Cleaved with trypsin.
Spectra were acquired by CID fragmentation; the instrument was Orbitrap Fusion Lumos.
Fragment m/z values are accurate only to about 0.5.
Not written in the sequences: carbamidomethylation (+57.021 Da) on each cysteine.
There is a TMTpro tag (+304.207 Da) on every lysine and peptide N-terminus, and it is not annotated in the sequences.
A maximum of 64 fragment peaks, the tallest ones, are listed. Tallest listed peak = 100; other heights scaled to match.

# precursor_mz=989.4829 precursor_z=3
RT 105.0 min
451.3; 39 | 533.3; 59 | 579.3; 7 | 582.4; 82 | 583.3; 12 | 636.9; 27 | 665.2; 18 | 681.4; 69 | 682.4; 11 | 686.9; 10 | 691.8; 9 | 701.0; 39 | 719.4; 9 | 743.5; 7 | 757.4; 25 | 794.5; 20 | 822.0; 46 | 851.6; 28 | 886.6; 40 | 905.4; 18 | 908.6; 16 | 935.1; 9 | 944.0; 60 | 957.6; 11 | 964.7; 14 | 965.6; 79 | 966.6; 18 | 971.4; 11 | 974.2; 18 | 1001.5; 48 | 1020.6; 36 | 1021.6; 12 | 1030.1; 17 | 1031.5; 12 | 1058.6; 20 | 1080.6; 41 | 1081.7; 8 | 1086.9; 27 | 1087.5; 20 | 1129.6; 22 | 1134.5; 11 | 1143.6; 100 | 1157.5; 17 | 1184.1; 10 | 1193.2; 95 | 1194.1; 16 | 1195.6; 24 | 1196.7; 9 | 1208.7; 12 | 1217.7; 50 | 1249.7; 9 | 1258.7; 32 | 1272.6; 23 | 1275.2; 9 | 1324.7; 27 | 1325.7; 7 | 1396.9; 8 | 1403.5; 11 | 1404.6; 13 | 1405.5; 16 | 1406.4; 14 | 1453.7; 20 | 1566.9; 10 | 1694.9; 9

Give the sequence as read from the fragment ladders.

The neutral mass calculated from the precursor m/z 989.4829 and charge 3+ is 2965.427 Da.

y series read C-terminus first; origin at water plus a proton (19.018):
y1 451.3: +432.3 = K(+304.21)
y2 582.4: +131.1 = M
y3 681.4: +99.0 = V
y4 794.5: +113.1 = L/I
y5 851.6: +57.1 = G
y6 908.6: +57.0 = G
y7 965.6: +57.0 = G
y8 1080.6: +115.0 = D
y9 1195.6: +115.0 = D
y10 1324.7: +129.1 = E
y11 1453.7: +129.0 = E
y12 1566.9: +113.2 = L/I
y? 1694.9: +128.0 = maybe Q, or A + G; order not shown
Between the last y ion and the whole peptide (MH+): 1271.5 = unidentified residues

We read the b series from the N-terminus, starting from a proton (1.007):
b2 533.3: +532.3 = maybe D + L/I, or E + V, or M + P, or N + N, after taking off the terminal +304.21; order not shown
b3 719.4: +186.1 = W
b? 1020.6: +301.2 = maybe D + W; order not shown
b? 1157.5: +136.9 = H
b? 1272.6: +115.1 = D

Together the steps give [532.3 Da]W[301.2 Da]HD[128.0 Da]LEEDDGGGLVMK, with each open stretch written as its mass. Each L may be isoleucine.

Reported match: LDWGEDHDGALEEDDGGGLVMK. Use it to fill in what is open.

The gap of 532.3 is [+304.2071]-LD, calculated 532.318.
The gap of 301.2 is GED, calculated 301.091.
The gap of 128.0 is GA, calculated 128.059.
The whole peptide comes to 2965.426 Da, against 2965.427 measured.

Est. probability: 0.99
Matched peaks: {"y1": 451.3, "b2": 533.3, "b7 2+": 579.3, "y2": 582.4, "y2 isotope": 583.3, "b8 2+": 636.9, "b9 2+": 665.2, "y3": 681.4, "y3 isotope": 682.4, "b10 2+": 701.0, "b3": 719.4, "b11 2+": 757.4, "y4": 794.5, "b12 2+": 822.0, "y5": 851.6, "b13 2+": 886.6, "b5 or y15 2+": 905.4, "y6": 908.6, "b14-H2O 2+": 935.1, "b14 2+": 944.0, "y7": 965.6, "y7 isotope": 966.6, "y16 2+": 974.2, "b15 2+": 1001.5, "b6": 1020.6, "b6 isotope": 1021.6, "b16 2+": 1030.1, "y17 2+": 1031.5, "b17 2+": 1058.6, "y8": 1080.6, "y8 isotope": 1081.7, "a7": 1129.6, "b19-H2O 2+": 1134.5, "b19 2+": 1143.6, "b7": 1157.5, "b20-H2O 2+": 1184.1, "b20 2+": 1193.2, "y9": 1195.6, "y9 isotope": 1196.7, "y20-H2O 2+": 1208.7, "y20 2+": 1217.7, "b21-H2O 2+": 1249.7, "b21 2+": 1258.7, "b8": 1272.6, "y21 2+": 1275.2, "y10": 1324.7, "y10 isotope": 1325.7, "y11": 1453.7, "y12": 1566.9, "y14": 1694.9}